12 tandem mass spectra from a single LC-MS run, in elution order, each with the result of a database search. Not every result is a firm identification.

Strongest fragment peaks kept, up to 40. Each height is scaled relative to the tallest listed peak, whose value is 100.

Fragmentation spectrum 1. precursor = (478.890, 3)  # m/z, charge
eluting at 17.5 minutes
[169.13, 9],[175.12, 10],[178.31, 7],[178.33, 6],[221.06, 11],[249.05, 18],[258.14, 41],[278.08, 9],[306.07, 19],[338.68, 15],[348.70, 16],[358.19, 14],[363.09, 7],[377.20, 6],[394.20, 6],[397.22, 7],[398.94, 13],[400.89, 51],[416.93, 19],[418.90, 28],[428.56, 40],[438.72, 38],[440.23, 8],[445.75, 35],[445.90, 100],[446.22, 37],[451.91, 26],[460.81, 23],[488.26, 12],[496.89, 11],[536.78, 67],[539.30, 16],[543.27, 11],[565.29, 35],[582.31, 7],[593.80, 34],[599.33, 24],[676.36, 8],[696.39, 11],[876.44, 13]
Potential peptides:
- C[Trioxidation]PGGPVAEHHQVR 85%
Molecular formula: C58H91N21O20S
Fragment matches:
y1: 175.12
y4: 539.30
y5: 676.36
y5(2+): 338.68
y7: 876.44
y7(2+): 438.72
y8(2+): 488.26
y9(2+): 536.78
y10(2+): 565.29
y10(3+): 377.20
y11(2+): 593.80
y12(3+): 428.56
b2: 249.05
b3: 306.07
b4: 363.09
y6-18(2+): 394.20
a2: 221.06
a3: 278.08

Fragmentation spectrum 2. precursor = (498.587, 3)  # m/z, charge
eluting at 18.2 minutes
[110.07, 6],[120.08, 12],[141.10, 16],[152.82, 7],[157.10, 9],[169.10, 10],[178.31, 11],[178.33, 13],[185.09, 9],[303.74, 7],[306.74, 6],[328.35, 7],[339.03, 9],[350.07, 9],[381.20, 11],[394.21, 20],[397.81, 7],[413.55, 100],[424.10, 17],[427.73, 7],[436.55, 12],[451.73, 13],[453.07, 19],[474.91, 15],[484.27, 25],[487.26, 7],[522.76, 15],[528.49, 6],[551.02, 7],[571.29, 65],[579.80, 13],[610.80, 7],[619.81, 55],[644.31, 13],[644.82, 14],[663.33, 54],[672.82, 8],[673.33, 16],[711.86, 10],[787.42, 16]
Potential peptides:
- APSPPAAN[Deamidated]GTSNRPR 99%
Molecular formula: C61H100N22O22
Fragment matches:
y7: 787.42
y7(2+): 394.21
y8(2+): 451.73
y10(2+): 522.76
y11(2+): 571.29
y12(2+): 619.81
y12(3+): 413.55
y13(2+): 663.33
y14(2+): 711.86
y14(3+): 474.91
b2: 169.10
y12-18(2+): 610.80
a2: 141.10
int PS-28: 157.10
int PS: 185.09

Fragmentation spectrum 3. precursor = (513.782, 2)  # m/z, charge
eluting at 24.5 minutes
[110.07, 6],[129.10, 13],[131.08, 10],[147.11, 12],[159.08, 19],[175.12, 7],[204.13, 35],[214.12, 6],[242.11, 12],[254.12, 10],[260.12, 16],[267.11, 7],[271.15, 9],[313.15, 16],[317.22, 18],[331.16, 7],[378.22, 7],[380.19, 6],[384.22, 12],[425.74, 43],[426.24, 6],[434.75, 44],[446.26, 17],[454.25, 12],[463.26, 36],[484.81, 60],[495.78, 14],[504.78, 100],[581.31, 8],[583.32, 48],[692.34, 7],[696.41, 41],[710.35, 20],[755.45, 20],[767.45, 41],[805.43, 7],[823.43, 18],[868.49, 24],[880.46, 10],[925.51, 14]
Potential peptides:
- TGTALHEIGK 99%
Molecular formula: C44H75N13O15
Fragment matches:
y1: 147.11
y2: 204.13
y3: 317.22
y4: 446.26
y5: 583.32
y6: 696.41
y7: 767.45
y7(2+): 384.22
y8: 868.49
y8(2+): 434.75
y9: 925.51
y9(2+): 463.26
b2: 159.08
b3: 260.12
b4: 331.16
b6: 581.31
b7: 710.35
b8: 823.43
b9: 880.46
y1-18: 129.10
y8-18(2+): 425.74
y9-18(2+): 454.25
b3-18: 242.11
b4-18: 313.15
b5-18: 426.24
b7-18: 692.34
b8-18: 805.43
a2: 131.08
precursor-18(2+): 504.78
int HE: 267.11
int LHE: 380.19
immonium H: 110.07

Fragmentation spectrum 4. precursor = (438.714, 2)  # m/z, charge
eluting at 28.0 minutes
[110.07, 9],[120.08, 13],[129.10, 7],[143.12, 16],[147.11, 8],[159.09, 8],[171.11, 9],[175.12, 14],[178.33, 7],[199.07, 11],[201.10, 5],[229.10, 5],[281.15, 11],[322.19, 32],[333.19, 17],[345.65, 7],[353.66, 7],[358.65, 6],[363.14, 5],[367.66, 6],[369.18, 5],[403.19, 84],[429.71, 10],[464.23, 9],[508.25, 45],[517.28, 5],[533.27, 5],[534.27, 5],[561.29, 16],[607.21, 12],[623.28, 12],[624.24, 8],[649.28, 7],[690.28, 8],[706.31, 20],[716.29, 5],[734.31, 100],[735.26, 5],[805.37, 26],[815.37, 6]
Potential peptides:
- AVT[Dehydrated]DGEFR 90%
Molecular formula: C38H57N11O13
Fragment matches:
y1: 175.12
y2: 322.19
y4: 508.25
y5: 623.28
y6: 706.31
y6(2+): 353.66
y7(2+): 403.19
b2: 171.11
b4: 369.18
a2: 143.12
precursor-18(2+): 429.71
int T[Dehydrated]D: 199.07
immonium F: 120.08

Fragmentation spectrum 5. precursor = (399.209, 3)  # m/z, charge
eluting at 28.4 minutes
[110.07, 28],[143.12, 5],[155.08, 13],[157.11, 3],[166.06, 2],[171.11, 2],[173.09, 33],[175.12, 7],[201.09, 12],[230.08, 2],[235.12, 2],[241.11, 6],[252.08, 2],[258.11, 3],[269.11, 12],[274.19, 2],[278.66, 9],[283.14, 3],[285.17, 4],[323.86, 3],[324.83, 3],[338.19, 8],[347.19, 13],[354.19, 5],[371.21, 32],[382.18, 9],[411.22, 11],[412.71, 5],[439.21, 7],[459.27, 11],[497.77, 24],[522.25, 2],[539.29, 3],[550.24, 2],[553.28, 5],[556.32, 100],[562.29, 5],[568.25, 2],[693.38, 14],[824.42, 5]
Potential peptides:
- AEGLMHPGGAVR picked at isotope +1 99%
Molecular formula: C50H83N17O15S
Fragment matches:
y1: 175.12
y2: 274.19
y5: 459.27
y6: 556.32
y6(2+): 278.66
y7: 693.38
y7(2+): 347.19
y8: 824.42
y8(2+): 412.71
y10(2+): 497.77
y11(2+): 562.29
b2: 201.09
b3: 258.11
y1-18: 157.11
y6-17: 539.29
y11-18(2+): 553.28
a2: 173.09
int GL-28: 143.12
int PG: 155.08
int GL: 171.11
int HP: 235.12
int MH-28: 241.11
int MH: 269.11
int PGGA: 283.14
int GLMH: 439.21
immonium H: 110.07

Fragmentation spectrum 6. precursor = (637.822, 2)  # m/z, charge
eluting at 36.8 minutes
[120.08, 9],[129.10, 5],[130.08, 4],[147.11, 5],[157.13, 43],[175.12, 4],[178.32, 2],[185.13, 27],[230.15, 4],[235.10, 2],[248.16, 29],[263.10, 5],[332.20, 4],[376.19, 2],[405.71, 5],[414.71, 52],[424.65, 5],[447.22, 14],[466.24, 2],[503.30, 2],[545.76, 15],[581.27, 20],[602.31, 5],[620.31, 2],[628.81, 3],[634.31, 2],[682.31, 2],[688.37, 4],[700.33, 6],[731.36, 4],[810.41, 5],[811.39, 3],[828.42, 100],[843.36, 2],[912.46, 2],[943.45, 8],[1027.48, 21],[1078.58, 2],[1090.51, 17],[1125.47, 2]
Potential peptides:
- AIFDPPRDDTK 99%
Molecular formula: C56H87N15O19
Fragment matches:
y1: 147.11
y2: 248.16
y5: 634.31
y6: 731.36
y7: 828.42
y7(2+): 414.71
y8: 943.45
y9: 1090.51
y9(2+): 545.76
b2: 185.13
b3: 332.20
b4: 447.22
b8: 912.46
b9: 1027.48
y1-18: 129.10
y1-17: 130.08
y2-18: 230.15
y7-18: 810.41
y7-17: 811.39
y7-18(2+): 405.71
a2: 157.13
precursor-18(2+): 628.81
int FD-28: 235.10
int FD: 263.10
int IFD: 376.19
int DPPR: 466.24
int PPRDD: 581.27
int PPRDDT: 682.31
immonium F: 120.08

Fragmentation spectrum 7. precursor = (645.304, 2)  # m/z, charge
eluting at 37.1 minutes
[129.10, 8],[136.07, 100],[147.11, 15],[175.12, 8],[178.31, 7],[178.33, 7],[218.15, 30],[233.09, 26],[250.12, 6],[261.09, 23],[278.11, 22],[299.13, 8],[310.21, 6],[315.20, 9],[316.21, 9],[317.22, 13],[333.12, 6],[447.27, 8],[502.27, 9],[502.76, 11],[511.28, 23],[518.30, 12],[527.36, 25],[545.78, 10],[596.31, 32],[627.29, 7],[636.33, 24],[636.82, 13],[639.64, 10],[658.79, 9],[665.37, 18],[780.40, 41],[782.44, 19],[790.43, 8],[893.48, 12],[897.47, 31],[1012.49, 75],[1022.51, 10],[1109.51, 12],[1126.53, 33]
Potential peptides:
- YNDDDGT[Dehydrated]PLVAK 50%
- YNDDD[Dehydrated]GTPLVAK 35%
Fragment matches (top candidate):
y1: 147.11
y2: 218.15
y3: 317.22
y5: 527.36
y8: 782.44
y9: 897.47
y10: 1012.49
y11: 1126.53
b2: 278.11
y1-18: 129.10
y11-17: 1109.51
b2-17: 261.09
a2: 250.12
int PLV: 310.21
immonium Y: 136.07

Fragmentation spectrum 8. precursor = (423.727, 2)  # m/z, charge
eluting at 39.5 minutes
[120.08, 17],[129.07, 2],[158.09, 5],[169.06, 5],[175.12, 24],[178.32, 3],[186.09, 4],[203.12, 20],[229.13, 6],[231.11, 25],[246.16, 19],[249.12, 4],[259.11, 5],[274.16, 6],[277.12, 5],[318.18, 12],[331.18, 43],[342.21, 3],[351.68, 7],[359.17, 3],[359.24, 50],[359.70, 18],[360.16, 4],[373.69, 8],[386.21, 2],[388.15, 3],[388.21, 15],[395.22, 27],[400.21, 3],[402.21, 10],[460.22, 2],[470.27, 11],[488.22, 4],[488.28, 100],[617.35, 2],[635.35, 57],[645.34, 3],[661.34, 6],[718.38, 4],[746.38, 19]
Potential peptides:
- GAT[Dehydrated]FEIAR 90%
Molecular formula: C38H59N11O11
Fragment matches:
y1: 175.12
y2: 246.16
y3: 359.24
y4: 488.28
y5: 635.35
y5(2+): 318.18
y6: 718.38
y6(2+): 359.70
y7(2+): 395.22
b2: 129.07
b4: 359.17
b5: 488.22
y1-17: 158.09
y2-17: 229.13
y3-17: 342.21
y4-18: 470.27
y7-18(2+): 386.21
a4: 331.18
int T[Dehydrated]F-28: 203.12
int T[Dehydrated]F: 231.11
int FE-28: 249.12
int FE-18: 259.11
int FE: 277.12
int T[Dehydrated]FE: 360.16
immonium F: 120.08

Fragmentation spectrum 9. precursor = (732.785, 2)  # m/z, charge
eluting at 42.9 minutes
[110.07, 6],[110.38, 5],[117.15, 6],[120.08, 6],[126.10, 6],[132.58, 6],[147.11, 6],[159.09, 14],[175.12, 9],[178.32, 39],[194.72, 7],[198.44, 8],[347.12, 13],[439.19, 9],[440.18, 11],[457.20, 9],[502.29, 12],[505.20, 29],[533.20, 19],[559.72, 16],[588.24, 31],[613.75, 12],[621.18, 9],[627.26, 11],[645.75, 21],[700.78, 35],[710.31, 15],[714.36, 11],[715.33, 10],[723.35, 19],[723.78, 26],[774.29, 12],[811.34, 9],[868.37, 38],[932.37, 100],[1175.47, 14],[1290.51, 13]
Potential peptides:
- SSDGWGTM[Oxidation]C[Nethylmaleimide]SHR 95%
Molecular formula: C58H85N19O22S2
Fragment matches:
y1: 175.12
y4: 627.26
y5: 774.29
y7: 932.37
y8(2+): 559.72
y9: 1175.47
y9(2+): 588.24
y10: 1290.51
y10(2+): 645.75
b4: 347.12
b5: 533.20
y5-64: 710.31
y7-64: 868.37
y10-64(2+): 613.75
a5: 505.20
precursor-64(2+): 700.78
precursor-18(2+): 723.78
immonium H: 110.07
immonium W: 159.09

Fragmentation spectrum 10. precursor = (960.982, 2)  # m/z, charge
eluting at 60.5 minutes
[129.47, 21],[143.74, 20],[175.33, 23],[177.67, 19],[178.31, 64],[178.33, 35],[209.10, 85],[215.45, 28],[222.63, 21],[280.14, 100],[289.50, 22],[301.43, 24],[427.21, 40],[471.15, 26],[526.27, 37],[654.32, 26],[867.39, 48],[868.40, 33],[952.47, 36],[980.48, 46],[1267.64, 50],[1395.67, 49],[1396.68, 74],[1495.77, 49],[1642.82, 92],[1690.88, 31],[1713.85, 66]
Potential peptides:
- AHAFVQSSIIGW[Dioxidation]SSSVGR 35%
Fragment matches:
y8: 867.39
y9: 980.48
y12: 1267.64
y13: 1395.67
b2: 209.10
b3: 280.14
b4: 427.21
b5: 526.27
b6: 654.32
precursor-17(2+): 952.47
y13 iso1: 1396.68

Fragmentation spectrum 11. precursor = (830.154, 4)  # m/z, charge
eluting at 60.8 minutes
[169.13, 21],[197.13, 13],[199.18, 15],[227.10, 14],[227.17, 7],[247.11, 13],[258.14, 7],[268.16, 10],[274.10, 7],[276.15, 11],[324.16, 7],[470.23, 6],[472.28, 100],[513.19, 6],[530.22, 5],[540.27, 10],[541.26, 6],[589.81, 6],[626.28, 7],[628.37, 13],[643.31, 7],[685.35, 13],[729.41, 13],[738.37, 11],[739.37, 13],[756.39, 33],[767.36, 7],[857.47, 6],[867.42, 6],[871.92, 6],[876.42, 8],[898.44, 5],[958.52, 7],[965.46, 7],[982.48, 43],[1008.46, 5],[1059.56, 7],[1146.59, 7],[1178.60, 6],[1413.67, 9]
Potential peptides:
- LLSGENAAPEPVASDAPVAADATSTTQTGVPVEK plus an aluminium ion in place of three protons (+23.958 Da), site not determined 40%
Fragment matches:
y2: 276.15
y4: 472.28
y6: 628.37
y7: 729.41
y8: 857.47
y9: 958.52
y10: 1059.56
y11: 1146.59
y18(2+): 898.44
b2: 227.17
b7: 685.35
b8: 756.39
b10: 982.48
b12: 1178.60
y2-18: 258.14
b8-18: 738.37
b8-17: 739.37
b10-17: 965.46
a2: 199.18
int PV-28: 169.13
int PV: 197.13
int PE: 227.10
int PVA: 268.16
int SGE: 274.10
int PEP: 324.16
int PVASD: 470.23
int PVASDA: 541.26

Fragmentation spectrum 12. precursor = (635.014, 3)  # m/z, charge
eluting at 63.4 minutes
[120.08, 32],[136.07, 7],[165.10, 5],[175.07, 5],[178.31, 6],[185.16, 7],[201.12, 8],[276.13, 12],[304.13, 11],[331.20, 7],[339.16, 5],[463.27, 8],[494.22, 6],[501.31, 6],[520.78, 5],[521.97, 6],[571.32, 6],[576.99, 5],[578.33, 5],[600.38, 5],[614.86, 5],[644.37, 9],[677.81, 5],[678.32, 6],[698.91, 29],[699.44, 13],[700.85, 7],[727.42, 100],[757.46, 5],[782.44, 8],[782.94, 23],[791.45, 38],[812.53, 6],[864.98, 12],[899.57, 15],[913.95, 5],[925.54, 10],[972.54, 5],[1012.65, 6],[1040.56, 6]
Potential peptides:
- SSFQGPASEISIVVRPTK 99%
Molecular formula: C84H139N23O27
Fragment matches:
y4: 501.31
y5: 600.38
y6: 699.44
y7: 812.53
y8: 899.57
y9: 1012.65
y11(2+): 614.86
y13(2+): 698.91
y14(2+): 727.42
y15(2+): 791.45
y16(2+): 864.98
y16(3+): 576.99
b2: 175.07
y15-18(2+): 782.44
y15-17(2+): 782.94
b3-18: 304.13
int IS: 201.12
int FQ: 276.13
immonium F: 120.08

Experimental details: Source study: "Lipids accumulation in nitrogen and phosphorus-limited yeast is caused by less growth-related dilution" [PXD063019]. Organisms in this study: Yarrowia lipolytica and Rhodotorula toruloides. Conditions of this sample: strain: IFO0880; material: cells; method: label-free data-dependent acquisition, Orbitrap Fusion Lumos. The protease used was trypsin. Fragmentation by HCD.